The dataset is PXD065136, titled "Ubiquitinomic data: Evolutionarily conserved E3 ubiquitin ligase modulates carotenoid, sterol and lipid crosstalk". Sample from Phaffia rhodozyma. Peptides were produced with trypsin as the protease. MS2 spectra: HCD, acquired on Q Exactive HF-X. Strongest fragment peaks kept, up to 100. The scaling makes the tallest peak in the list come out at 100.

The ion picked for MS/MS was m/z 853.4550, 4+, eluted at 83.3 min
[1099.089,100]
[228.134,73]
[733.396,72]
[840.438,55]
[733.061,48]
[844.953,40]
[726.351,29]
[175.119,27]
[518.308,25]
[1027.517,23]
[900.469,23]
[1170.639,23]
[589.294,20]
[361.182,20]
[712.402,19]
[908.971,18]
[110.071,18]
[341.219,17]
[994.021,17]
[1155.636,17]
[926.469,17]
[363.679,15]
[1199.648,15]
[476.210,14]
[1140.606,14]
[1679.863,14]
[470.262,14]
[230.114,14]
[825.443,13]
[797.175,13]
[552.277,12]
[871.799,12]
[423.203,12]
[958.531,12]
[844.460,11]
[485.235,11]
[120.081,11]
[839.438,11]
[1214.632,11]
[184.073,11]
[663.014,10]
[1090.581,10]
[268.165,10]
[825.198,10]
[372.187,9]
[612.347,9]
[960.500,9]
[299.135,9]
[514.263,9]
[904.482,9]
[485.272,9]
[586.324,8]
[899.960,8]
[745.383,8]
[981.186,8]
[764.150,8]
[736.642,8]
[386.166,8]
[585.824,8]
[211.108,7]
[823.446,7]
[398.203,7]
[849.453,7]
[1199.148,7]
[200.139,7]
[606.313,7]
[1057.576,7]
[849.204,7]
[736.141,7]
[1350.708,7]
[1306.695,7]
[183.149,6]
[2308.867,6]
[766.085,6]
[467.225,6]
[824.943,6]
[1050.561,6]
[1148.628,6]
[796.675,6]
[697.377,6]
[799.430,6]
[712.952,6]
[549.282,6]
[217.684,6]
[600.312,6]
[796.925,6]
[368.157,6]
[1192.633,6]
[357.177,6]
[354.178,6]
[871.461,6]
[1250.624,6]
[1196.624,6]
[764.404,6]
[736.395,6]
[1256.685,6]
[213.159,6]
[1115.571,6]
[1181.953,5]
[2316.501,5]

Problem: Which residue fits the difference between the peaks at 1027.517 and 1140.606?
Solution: The gap comes to 113.089. The residue that fits is leucine or isoleucine (L/I), residue mass 113.084.

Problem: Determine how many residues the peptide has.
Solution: The peptide has 31 residues.

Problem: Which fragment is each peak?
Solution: 175.119 y1 +R | 361.182 y3 +AD | 476.210 y4 +D | 589.294 y5 +L | 726.351 y6 +H | 363.679 y6^2+ | 839.438 y7 +L | 926.469 y8 +S | 1027.517 y9 +T | 514.263 y9^2+ | 1140.606 y10 +I | 1679.863 y15 | 840.438 y15^2+ | 908.971 y16^2+ +H | 606.313 y16^3+ | 994.021 y18^2+ +GI | 663.014 y18^3+ | 1050.561 y19^2+ +I | 1099.089 y20^2+ +P | 733.061 y20^3+ | 1148.628 y21^2+ +V | 766.085 y21^3+ | 1199.148 y22^2+ +T | 823.446 y23^3+ +A | 1306.695 y25^2+ +SG | 871.461 y25^3+ | 900.469 y26^3+ +S | 981.186 y27^3+ +K[GG] | 796.675 y29^4+ +IE | 228.134 b2 +LN | 341.219 b3 +I | 470.262 b4 +E | 712.402 b5 +K[GG] | 799.430 b6 +S | 1115.571 b10 | 1214.632 b11 +V | 899.960 y16-H2O^2+ | 1090.581 y20-NH3^2+ | 211.108 b2-NH3 | 549.282 b10-H2O^2+ | 1196.624 b11-H2O | 200.139 a2 | 849.204 p-NH3^4+ | 230.114 GAT internal | 268.165 PIG internal | 299.135 PSN internal | 354.178 EK[GG]-H2O internal | 357.177 NIE internal | 372.187 EK[GG] internal | 485.272 IEK[GG] internal | 518.308 PIGIH internal | 110.071 immonium H | 733.396 y20^3+ isotope | 796.925 y29^4+ isotope | 797.175 y29^4+ 2nd isotope | 849.453 p-NH3^4+ isotope | 871.799 y25^3+ isotope | 1199.648 y22^2+ isotope

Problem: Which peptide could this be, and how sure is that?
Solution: LNIEK[GG]SSGATVPIGIHPSNLQITSLHLDADR - very high